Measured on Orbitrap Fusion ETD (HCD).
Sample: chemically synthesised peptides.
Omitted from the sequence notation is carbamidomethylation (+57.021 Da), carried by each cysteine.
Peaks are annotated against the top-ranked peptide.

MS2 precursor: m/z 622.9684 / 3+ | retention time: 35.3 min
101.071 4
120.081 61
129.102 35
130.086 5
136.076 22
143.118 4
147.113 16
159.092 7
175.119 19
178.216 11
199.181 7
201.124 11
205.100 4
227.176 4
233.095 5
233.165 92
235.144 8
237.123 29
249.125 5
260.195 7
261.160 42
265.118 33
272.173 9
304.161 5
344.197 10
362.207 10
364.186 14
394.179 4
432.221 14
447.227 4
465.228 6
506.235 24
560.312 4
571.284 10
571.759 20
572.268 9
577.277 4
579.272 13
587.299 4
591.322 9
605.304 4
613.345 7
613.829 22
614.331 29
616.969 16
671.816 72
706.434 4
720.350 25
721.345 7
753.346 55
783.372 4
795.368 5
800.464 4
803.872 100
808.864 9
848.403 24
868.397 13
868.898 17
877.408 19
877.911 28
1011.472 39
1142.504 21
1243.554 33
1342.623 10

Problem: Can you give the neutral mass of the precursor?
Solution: 1865.883 Da, found by subtracting 1.00728 from the m/z and multiplying the difference by 3.

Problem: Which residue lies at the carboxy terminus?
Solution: Arginine, R.

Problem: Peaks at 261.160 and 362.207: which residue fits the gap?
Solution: The step is 101.047; threonine (T) has residue mass 101.048 and matches it.

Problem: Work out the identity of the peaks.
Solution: 175.119 [y1 +R]; 304.161 [y2 +E]; 432.221 [y3 +Q]; 560.312 [y4 +K]; 720.350 [y5 +C]; 848.403 [y6 +Q]; 1011.472 [y7 +Y]; 506.235 [y7^2+]; 1142.504 [y8 +M]; 571.759 [y8^2+]; 1243.554 [y9 +T]; 1342.623 [y10 +V]; 671.816 [y10^2+]; 753.346 [y11^2+ +Y]; 803.872 [y12^2+ +T]; 877.408 [y13^2+ +F]; 261.160 [b2 +LF]; 362.207 [b3 +T]; 868.397 [y13-18^2+]; 868.898 [y13-17^2+]; 344.197 [b3-18]; 233.165 [a2]; 616.969 [precursor-18^3+]; 201.124 [int(VT)]; 205.100 [int(TM-28)]; 233.095 [int(TM)]; 237.123 [int(TY-28)]; 249.125 [int(FT)]; 265.118 [int(TY)]; 364.186 [int(TYV)]; 465.228 [int(TYVT)]; 101.071 [imm Q]; 120.081 [imm F]; 136.076 [imm Y]; 572.268 [y8^2+ M+1]; 721.345 [y5 M+1]; 877.911 [y13^2+ M+1]

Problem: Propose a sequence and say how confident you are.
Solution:
  LFTYVTMYQCKQER, 0.99

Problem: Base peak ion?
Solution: Identity of m/z 803.872: y12^2+ - the last 12 residues (TYVTMYQCKQER), charge 2+.